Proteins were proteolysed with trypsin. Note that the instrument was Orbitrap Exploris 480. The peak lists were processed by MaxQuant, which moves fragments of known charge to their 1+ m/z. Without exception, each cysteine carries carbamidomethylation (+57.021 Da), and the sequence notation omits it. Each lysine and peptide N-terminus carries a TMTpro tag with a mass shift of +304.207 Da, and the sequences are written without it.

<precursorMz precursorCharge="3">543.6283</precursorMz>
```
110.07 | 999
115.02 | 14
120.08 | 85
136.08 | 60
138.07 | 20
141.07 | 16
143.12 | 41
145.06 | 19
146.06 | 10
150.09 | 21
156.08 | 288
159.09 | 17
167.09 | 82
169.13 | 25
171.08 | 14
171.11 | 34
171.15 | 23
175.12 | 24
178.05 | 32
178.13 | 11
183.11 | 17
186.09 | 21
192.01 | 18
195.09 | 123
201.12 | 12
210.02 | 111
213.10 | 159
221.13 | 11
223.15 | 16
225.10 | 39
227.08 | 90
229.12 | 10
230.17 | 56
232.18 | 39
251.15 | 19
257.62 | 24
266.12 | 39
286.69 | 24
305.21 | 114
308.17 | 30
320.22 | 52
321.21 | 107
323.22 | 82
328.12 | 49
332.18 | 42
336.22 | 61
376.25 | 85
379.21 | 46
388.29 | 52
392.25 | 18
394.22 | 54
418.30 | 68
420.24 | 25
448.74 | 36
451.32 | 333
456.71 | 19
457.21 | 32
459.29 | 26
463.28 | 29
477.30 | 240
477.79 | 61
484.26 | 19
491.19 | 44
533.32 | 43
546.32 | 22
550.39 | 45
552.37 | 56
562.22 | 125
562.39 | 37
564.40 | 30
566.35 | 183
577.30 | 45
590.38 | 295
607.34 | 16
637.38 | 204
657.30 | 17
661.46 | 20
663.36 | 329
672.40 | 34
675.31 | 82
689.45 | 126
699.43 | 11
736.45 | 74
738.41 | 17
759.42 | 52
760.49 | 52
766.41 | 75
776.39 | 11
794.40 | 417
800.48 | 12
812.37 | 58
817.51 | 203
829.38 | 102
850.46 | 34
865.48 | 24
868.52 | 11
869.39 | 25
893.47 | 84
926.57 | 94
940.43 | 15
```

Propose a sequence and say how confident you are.
ATLVAGHLAYDGH
Confidence: secure

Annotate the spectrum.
{"156.08": "y1", "213.10": "y2", "328.12": "y3", "491.19": "y4", "562.22": "y5", "675.31": "y6", "812.37": "y7", "869.39": "y8", "940.43": "y9", "376.25": "b1", "477.30": "b2", "590.38": "b3", "689.45": "b4", "760.49": "b5", "817.51": "b6", "477.79": "b7^2+", "138.07": "y1-H2O", "195.09": "y2-H2O", "657.30": "y6-H2O", "459.29": "b2-H2O", "562.39": "a3", "661.46": "a4", "143.12": "VA-CO internal", "171.11": "VA internal", "223.15": "HL-CO internal", "251.15": "HL internal", "266.12": "AGH internal", "308.17": "GHL internal", "379.21": "AGHL internal", "110.07": "Imm-H", "136.08": "Imm-Y", "305.21": "intact tag"}